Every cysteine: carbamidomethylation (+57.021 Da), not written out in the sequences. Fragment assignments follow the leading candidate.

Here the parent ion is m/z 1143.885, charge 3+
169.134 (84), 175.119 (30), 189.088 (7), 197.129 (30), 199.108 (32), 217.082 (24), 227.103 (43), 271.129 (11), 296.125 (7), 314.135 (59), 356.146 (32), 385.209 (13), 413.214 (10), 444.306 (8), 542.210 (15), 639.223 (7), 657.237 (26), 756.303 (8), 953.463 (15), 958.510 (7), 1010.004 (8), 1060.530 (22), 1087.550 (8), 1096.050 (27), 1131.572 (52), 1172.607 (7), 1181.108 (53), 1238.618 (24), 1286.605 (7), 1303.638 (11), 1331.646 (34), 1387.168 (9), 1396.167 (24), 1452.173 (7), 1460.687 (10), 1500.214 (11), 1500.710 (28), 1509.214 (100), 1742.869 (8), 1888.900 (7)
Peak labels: 175.119: y1 +R; 444.306: y3 +LR; 958.510: y7; 1087.550: y8 +E; 1303.638: y10 +SE; 953.463: y16(2+); 1010.004: y17(2+) +I; 1060.530: y18(2+) +T; 1096.050: y19(2+) +A; 1131.572: y20(2+) +A; 1181.108: y21(2+) +V; 1238.618: y22(2+) +D; 1331.646: y24(2+) +GE; 1396.167: y25(2+) +E; 1460.687: y26(2+) +E; 1509.214: y27(2+) +P; 217.082: b2 +TD; 314.135: b3 +P; 1286.605: y10-NH3; 1888.900: y16-NH3; 1387.168: y25-H2O(2+); 1452.173: y26-NH3(2+); 1500.214: y27-H2O(2+); 296.125: b3-H2O; 189.088: a2; 169.134: internal PV-CO; 197.129: internal PV; 199.108: internal PE-CO; 227.103: internal PE; 356.146: internal PEE; 542.210: internal PEEGE; 657.237: internal PEEGED; 1500.710: y27-H2O(2+) M+1
Peptide call: TDPVPEEGEDVAATISATETLSEEEQQELRR (prob. 99%)
PTMs: none; Molecular formula: C141H229N39O60; Monoisotopic mass: 3428.6067 Da; Share of listed intensity explained: 93%; Bond coverage: 18 of 30; Species: Felis catus; Observed mass: 3428.633 Da; Residues whose order the peaks leave open: T1-D2, G8-E9, S16-L21, S22-E23, E25-E28, L29-R30

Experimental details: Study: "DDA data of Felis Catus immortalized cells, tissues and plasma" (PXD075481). The sample was prepared from Felis catus. Experimental condition: material: brain tissue; health: healthy. enzyme=trypsin. Instrument = Q Exactive HF; fragmentation = HCD.